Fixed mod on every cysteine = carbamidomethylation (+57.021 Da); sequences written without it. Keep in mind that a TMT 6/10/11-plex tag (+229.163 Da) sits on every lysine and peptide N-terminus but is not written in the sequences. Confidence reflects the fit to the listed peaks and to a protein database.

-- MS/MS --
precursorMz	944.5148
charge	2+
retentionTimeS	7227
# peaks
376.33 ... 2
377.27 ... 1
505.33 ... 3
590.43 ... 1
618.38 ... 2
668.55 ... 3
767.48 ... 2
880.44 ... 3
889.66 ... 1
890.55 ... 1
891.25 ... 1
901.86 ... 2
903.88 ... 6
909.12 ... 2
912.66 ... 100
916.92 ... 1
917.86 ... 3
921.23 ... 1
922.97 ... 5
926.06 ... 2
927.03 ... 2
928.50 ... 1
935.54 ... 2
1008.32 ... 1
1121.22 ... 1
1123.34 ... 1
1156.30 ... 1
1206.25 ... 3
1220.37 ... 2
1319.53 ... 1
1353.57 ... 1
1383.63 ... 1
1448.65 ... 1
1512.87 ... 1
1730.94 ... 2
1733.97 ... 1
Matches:
- FQIM[+15.9949]NEIVYEK (confidence 0.90)
PTMs: oxidation on M4; Molecular formula: C81[13C]8H140N16[15N]2O24S; Error: -3.6 ppm; Cleavages seen: 4 of 10; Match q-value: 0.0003; Protein: U5 small nuclear ribonucleoprotein 200 kDa helicase (SNRNP200, O75643); Protein positions: 701-711; Organism: Homo sapiens
Explained peaks:
ion	m/z
y(1)	376.33
y(3)	668.55
y(4)	767.48
y(5)	880.44
b(10)	1512.87
precursor-H2O^2+	935.54

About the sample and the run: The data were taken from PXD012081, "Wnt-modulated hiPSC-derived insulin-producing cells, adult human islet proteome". Sampled organism(s): Homo sapiens. Sample details: run type: fraction series; material: hiPSC-derived pancreatic endocrine cells and adult pancreatic islets (mixed in TMT pool); extract: basic pH reversed-phase peptide fraction. Digestion was done with trypsin. Instrument = Orbitrap Fusion; fragmentation = CID. Fragment masses are of low resolution, good to about 0.5 m/z.